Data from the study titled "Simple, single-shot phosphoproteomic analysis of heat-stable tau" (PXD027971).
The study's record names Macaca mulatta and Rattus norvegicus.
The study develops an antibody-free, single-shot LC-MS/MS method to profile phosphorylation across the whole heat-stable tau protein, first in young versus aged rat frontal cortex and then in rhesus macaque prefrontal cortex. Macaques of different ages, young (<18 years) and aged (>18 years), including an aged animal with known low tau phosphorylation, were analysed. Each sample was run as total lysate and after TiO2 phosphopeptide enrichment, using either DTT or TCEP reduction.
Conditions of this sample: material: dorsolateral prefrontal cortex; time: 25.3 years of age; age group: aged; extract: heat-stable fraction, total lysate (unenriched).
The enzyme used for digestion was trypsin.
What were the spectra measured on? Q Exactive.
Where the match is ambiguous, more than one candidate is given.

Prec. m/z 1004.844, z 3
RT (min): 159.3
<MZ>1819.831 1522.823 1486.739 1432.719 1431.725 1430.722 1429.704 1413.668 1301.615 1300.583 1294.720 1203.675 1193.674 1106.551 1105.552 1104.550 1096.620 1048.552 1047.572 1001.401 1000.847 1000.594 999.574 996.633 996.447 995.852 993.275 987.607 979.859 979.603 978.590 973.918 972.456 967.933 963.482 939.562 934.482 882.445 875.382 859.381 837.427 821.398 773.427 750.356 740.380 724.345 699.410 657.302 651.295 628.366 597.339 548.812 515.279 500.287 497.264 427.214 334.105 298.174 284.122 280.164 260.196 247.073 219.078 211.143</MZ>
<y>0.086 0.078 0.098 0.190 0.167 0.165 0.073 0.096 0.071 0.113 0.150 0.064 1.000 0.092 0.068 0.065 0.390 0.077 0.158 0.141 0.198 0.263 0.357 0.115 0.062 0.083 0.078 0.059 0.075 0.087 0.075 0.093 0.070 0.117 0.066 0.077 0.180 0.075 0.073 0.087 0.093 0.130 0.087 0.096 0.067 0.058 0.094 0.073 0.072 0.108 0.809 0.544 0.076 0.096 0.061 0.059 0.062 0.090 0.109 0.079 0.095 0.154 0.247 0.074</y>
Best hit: DMSPLSETEMALGKDLTPPPETEVALIK [highly likely]
Explained intensity: 50%
Order not fixed by the main ion series: D1-M2, P4-K14, D15-L16, P20-L26, I27-K28
Annotated peaks: y11 (1193.674) | y11++ (597.339) | y10++ (548.812) | y10 (1096.620) | y9 (999.574) | a2 (219.078) | b2 (247.073) | y12 (1294.720) | y9++ (500.287) | y2 (260.196) | int. SPL (298.174) | b17 (1819.831) | int. SPL-H2O (280.164) | y14 (1522.823) | int. PL (211.143) | int. PLSETE (657.302) | int. PPPETE (651.295) | b3 (334.105) | int. PLSE (427.214)